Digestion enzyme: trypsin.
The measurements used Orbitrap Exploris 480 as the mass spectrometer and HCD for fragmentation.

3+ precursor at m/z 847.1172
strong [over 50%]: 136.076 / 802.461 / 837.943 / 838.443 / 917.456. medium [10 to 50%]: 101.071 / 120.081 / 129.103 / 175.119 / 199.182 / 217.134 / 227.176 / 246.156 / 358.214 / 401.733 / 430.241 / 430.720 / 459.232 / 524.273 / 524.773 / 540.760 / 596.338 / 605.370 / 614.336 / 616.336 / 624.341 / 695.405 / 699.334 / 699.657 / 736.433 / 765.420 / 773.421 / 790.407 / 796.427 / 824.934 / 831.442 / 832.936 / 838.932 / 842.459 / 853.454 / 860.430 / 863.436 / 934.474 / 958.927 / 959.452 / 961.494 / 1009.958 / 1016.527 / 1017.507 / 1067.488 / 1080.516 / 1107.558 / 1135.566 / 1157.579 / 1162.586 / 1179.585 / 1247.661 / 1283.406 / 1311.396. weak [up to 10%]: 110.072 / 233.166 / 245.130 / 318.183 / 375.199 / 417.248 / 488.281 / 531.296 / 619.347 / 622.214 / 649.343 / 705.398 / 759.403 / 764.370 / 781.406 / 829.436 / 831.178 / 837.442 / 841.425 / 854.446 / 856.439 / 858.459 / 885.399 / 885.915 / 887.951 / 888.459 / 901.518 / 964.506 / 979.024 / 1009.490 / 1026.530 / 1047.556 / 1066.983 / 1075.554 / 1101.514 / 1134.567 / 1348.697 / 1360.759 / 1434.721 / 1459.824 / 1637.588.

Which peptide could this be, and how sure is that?
#1 LLVYEFPKQELVYGPM[Oxidation]QIEAR (confidence 99%)

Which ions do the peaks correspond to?
m/z 101.07: imm Q
m/z 120.08: imm F
m/z 136.08: imm Y
m/z 175.12: y1
m/z 199.18: a2
m/z 227.18: b2
m/z 246.16: y2
m/z 375.20: y3
m/z 430.72: y7 2+
m/z 459.23: y8 2+
m/z 488.28: y4
m/z 540.76: y9 2+
m/z 596.34: PKQEL internal
m/z 616.34: y5
m/z 624.34: b10 2+
m/z 695.41: PKQELV internal
m/z 765.42: b6
m/z 796.43: y7-CH4SO
m/z 831.44: b14-H2O 2+
m/z 853.45: y8-CH4SO
m/z 860.43: y7
m/z 887.95: y15 2+
m/z 888.46: y15 2+ M+1
m/z 917.46: y8
m/z 961.49: y16 2+
m/z 1026.53: b17 2+
m/z 1075.55: y18-CH4SO 2+
m/z 1080.52: y9
m/z 1107.56: y18 2+
m/z 1179.59: y10
m/z 1247.66: b10
m/z 1360.76: b11
m/z 1459.82: b12

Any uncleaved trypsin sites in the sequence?
1, on the C-terminal side of K8.

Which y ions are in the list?
y1, y2, y3, y4, y5, y7, y8, y9, y10, y15, y16 and y18.